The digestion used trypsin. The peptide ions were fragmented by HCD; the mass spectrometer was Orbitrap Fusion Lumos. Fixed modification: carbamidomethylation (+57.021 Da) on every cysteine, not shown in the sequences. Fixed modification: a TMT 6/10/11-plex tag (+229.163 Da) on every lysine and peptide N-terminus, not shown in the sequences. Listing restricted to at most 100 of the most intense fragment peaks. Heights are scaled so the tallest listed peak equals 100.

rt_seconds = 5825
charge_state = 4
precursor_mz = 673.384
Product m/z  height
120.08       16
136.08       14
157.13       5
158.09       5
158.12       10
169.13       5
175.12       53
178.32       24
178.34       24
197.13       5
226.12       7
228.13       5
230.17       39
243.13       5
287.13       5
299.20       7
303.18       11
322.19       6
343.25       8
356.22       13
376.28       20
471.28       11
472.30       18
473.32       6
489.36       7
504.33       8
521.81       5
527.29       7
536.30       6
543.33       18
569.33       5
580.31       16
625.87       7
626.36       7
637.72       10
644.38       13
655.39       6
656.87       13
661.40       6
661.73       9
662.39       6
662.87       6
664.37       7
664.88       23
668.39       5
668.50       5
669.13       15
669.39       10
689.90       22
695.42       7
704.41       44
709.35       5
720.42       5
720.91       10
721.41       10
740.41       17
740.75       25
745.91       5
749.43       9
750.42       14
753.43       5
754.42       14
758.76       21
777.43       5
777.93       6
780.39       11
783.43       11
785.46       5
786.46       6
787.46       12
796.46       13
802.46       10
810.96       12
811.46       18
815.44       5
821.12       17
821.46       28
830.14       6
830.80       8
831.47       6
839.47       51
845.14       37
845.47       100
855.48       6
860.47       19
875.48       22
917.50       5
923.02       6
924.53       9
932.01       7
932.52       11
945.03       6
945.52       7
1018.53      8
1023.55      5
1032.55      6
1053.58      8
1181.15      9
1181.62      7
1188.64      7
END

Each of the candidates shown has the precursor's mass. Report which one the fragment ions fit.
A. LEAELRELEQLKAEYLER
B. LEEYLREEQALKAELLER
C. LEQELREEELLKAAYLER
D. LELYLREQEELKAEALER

Choice A, LEAELRELEQLKAEYLER. Matched b and y ions by option: 26 for A, 8 for B, 10 for C and 11 for D.

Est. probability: 99%
Fragment ions: 136.08 [immonium Y], 158.09 [y1-NH3], 175.12 [y1], 230.17 [intact tag], 243.13 [internal EL], 287.13 [y2-NH3], 343.25 [b1], 471.28 [b6²⁺], 472.30 [b2], 527.29 [b7-NH3²⁺], 543.33 [b3], 569.33 [y7²⁺], 580.31 [y4], 625.87 [y8²⁺], 637.72 [b12³⁺], 656.87 [b9²⁺], 661.40 [b13³⁺], 661.73 [b13³⁺ isotope], 669.13 [p-NH3⁴⁺], 669.39 [p-NH3⁴⁺ isotope], 689.90 [y9²⁺], 704.41 [b14³⁺], 709.35 [y5], 720.91 [b10²⁺], 721.41 [internal KAEY], 740.41 [y16³⁺], 740.75 [y16³⁺ isotope], 745.91 [y10-NH3²⁺], 754.42 [y10²⁺], 758.76 [b15³⁺], 777.43 [b11²⁺], 777.93 [b11²⁺ isotope], 780.39 [y6], 783.43 [y17³⁺], 785.46 [b5], 796.46 [b16³⁺], 810.96 [y11²⁺], 811.46 [y11²⁺ isotope], 839.47 [b17³⁺], 875.48 [y12²⁺], 924.53 [b6-NH3], 945.03 [y13-NH3²⁺], 1053.58 [b7-NH3]